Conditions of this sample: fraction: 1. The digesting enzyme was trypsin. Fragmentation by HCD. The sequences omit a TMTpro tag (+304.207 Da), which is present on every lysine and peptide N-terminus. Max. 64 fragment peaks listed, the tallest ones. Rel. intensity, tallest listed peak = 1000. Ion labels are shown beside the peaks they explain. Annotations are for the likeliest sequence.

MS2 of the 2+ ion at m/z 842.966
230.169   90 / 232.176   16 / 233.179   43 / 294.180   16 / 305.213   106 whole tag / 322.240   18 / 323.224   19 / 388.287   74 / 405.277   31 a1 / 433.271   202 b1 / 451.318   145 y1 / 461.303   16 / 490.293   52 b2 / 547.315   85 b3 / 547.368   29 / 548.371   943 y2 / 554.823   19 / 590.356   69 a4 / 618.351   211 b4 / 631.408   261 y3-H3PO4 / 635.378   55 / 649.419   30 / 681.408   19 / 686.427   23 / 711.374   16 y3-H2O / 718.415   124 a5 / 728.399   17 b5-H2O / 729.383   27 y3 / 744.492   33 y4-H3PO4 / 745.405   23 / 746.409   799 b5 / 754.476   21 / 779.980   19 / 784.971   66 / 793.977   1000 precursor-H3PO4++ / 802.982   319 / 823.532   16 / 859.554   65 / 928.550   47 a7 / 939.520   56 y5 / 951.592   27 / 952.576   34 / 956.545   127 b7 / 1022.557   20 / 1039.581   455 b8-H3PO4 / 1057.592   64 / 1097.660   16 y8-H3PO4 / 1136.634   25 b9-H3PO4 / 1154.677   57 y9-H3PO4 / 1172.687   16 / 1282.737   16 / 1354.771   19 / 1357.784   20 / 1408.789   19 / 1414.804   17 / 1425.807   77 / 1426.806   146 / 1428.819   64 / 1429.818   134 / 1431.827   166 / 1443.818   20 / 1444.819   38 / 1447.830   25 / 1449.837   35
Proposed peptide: QGGAQPLT[+79.9663]PK
Probability: 0.99
Lower-ranked matches: none
PTMs: phosphorylation on T8; Elemental formula: C59[13C]14H124N15[15N]4O23P; Theoretical neutral mass: 1683.9206 Da